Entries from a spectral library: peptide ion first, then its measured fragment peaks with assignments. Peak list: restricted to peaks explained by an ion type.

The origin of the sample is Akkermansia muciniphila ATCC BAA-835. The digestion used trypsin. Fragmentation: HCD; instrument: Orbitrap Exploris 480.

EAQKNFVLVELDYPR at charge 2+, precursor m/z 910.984
```text
101.071 : 25 Q immonium
120.081 : 7 F immonium
175.119 : 10 y1+
183.077 : 9 b2-H2O+
200.103 : 9 internal AQ
257.161 : 6 internal QK
272.172 : 16 y2+
311.134 : 16 b3-H2O+
329.145 : 17 b3+
435.235 : 59 y3+
457.238 : 8 b4+
550.263 : 11 y4+
553.272 : 15 b5-H2O+
554.260 : 12 b5-NH3+
571.283 : 21 b5+
663.345 : 20 y5+
700.340 : 7 b6-H2O+
718.352 : 17 b6+
746.911 : 25 y12++
792.388 : 48 y6+
799.414 : 8 b7-H2O+
801.932 : 8 y13-H2O++
802.433 : 11 y13-NH3++
810.945 : 6 y13++
817.422 : 16 b7+
846.462 : 6 y14++
891.457 : 54 y7+
901.977 : 50 precursor-H2O++
902.472 : 62 precursor-NH3++
913.478 : 6 b8-NH3+
930.501 : 8 b8+
1004.541 : 100 y8+
1029.571 : 9 b9+
1103.607 : 70 y9+
1250.676 : 68 y10+
1347.690 : 6 y11-NH3+
1364.723 : 96 y11+
1386.718 : 8 b12+
1492.815 : 19 y12+
```
ID confidence: high, 99%